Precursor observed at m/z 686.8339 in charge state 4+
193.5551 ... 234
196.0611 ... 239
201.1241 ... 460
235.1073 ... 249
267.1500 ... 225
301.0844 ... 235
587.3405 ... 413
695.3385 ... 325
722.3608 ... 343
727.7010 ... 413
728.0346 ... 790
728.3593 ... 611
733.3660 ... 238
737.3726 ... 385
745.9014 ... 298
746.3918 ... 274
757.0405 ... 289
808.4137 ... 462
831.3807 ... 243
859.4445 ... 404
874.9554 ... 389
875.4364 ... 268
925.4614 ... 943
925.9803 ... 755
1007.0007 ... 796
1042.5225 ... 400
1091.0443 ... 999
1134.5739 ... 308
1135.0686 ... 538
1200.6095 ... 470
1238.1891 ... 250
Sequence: TVEM(+15.99)SPAYTEEELKRFEEELAAR, probability 0.90
Mass error: +2.0 ppm | Matched intensity: 52% | Stretches of unproven order: T1-V2, E3-M4, E12-R23
Ion assignments:
1091.04 → y18++
925.46 → y15++
1007.00 → y16++
728.03 → y18+++ isotope
1135.07 → y19++ isotope
201.12 → b2
727.70 → y18+++
1042.52 → y17++
874.96 → y14++
695.34 → y17+++
1134.57 → y19++
745.90 → y12++
235.11 → int AY

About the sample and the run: The sample was obtained from Mus musculus. The proteins were cleaved with trypsin. Tandem mass spectra were obtained on Orbitrap Exploris 480 by means of HCD fragmentation.